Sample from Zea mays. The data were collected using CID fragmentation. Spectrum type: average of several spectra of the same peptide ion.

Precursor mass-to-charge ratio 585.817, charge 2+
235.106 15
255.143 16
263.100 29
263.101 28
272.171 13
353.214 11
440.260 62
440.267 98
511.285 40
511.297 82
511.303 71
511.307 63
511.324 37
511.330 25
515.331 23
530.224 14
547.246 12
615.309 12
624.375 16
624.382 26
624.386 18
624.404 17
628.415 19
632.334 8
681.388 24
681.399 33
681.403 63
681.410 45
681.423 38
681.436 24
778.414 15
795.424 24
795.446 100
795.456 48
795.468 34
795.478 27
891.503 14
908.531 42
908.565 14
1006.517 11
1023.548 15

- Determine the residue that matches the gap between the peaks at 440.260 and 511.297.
  That is a gap of 71.037, so it matches alanine (A) (residue mass 71.037).

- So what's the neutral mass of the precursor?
  M = (m/z − 1.00728) × 2 = 1169.619 Da.

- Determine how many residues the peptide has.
  Peptide length = 11 residues.

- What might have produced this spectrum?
  - FDLNGIAPAPR: confident, 99%

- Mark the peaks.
  a2+ (235.106), y2-NH3+ (255.143), b2+ (263.101), y2+ (272.171), IAPA internal (353.214), y4+ (440.260), y5+ (511.297), b5-NH3+ (530.224), b5+ (547.246), y6+ (624.382), y7+ (681.403), y8-NH3+ (778.414), y8+ (795.446), y9-NH3+ (891.503), y9+ (908.531), y10-NH3+ (1006.517), y10+ (1023.548)

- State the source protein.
  Luminal-binding protein 2 (BIPE2, P24067), residues 488 to 498.

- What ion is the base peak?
  At m/z 795.446: y8+, corresponding to the last 8 residues (NGIAPAPR), charge 1+.

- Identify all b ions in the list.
  b2 and b5.